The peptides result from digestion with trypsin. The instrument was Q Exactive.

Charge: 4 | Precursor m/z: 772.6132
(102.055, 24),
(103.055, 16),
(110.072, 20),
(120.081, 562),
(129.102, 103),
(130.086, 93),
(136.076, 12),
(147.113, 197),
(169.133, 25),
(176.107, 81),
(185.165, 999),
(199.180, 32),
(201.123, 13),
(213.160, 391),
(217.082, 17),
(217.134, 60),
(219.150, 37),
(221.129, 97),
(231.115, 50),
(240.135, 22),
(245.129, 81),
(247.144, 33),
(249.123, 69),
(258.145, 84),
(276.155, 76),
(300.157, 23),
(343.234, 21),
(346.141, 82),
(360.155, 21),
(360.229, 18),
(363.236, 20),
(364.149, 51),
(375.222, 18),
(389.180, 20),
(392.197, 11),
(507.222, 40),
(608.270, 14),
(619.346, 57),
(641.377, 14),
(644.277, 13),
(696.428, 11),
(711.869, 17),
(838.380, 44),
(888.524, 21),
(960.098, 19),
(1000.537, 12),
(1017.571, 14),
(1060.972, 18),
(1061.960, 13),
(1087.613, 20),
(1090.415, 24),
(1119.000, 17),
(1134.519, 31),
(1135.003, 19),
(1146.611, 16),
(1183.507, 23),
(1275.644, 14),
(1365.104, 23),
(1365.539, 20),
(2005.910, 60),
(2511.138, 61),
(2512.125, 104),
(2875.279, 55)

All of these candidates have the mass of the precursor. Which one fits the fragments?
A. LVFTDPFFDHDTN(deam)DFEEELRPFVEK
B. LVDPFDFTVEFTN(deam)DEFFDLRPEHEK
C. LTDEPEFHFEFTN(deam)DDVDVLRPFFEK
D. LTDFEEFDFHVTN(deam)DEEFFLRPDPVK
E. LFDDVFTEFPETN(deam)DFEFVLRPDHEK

A, LVFTDPFFDHDTN(deam)DFEEELRPFVEK.

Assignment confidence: high, 90%
Ions assigned:
| m/z | ion |
|---|---|
| 147.113 | y1 |
| 276.155 | y2 |
| 375.222 | y3 |
| 619.346 | y5 |
| 888.524 | y7 |
| 1017.571 | y8 |
| 1146.611 | y9 |
| 1275.644 | y10 |
| 711.869 | y11(2+) |
| 2005.910 | y16 |
| 1060.972 | y17(2+) |
| 1134.519 | y18(2+) |
| 2512.125 | y20 |
| 2875.279 | y23 |
| 213.160 | b2 |
| 360.229 | b3 |
| 129.102 | y1-18 |
| 130.086 | y1-17 |
| 258.145 | y2-18 |
| 1000.537 | y8-17 |
| 185.165 | a2 |
| 217.082 | int. TD |
| 217.134 | int. PF-28 |
| 219.150 | int. VF-28 |
| 221.129 | int. FT-28 |
| 231.115 | int. FT-18 |
| 245.129 | int. PF |
| 247.144 | int. VF |
| 249.123 | int. FT |
| 346.141 | int. FTD-18 |
| 360.155 | int. DPF |
| 364.149 | int. FTD |
| 392.197 | int. PFF |
| 507.222 | int. DPFF |
| 644.277 | int. PFFDH |
| 102.055 | immonium E |
| 110.072 | immonium H |
| 120.081 | immonium F |